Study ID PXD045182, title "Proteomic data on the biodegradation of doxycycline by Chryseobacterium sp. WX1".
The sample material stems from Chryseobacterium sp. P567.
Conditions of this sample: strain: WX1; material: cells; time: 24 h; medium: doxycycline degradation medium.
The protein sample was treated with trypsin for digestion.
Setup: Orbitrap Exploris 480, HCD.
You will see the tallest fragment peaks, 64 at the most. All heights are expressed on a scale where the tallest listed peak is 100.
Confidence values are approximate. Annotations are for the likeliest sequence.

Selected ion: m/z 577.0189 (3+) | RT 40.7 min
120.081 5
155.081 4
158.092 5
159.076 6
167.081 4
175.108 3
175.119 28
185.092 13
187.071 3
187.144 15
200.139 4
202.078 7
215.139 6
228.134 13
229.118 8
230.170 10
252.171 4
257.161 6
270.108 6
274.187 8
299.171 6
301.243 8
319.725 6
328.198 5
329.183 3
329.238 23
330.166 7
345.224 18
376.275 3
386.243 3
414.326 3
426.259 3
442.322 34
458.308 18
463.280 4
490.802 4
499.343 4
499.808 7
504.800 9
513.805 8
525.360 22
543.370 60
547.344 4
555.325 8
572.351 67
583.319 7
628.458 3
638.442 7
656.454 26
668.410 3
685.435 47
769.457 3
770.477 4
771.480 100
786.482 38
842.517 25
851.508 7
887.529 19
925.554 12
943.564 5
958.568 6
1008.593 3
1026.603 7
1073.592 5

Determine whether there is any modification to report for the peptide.
Yes, it is modified: a TMT 6/10/11-plex tag on the N-terminus.

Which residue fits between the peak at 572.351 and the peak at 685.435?
A gap of 113.084 fits leucine or isoleucine (L/I), residue mass 113.084.

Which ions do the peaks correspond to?
158.092 y1-NH3
159.076 int. DA-CO
175.119 y1
187.071 int. DA
187.144 int. IT-CO
200.139 int. LN-CO
215.139 int. IT
228.134 int. LN
229.118 int. LD
230.170 cleaved tag
257.161 y2-NH3
274.187 y2
299.171 int. NLA
301.243 a1
328.198 y3-NH3
329.183 int. TLN
329.238 b1
330.166 int. TLD
345.224 y3
414.326 a2
442.322 b2
458.308 y4
525.360 b3-H2O
543.370 b3
555.325 y5-NH3
572.351 y5
628.458 a4
638.442 b4-H2O
656.454 b4
668.410 y6-NH3
685.435 y6
769.457 y7-NH3
771.480 b5
786.482 y7
842.517 b6
887.529 y8
925.554 b7-H2O
943.564 b7
958.568 y9
1026.603 b8-H2O
1073.592 y10

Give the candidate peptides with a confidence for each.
{"[TMT6plex]-VITLDATTLNLAVR": "secure, 99%"}

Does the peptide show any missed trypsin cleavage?
No.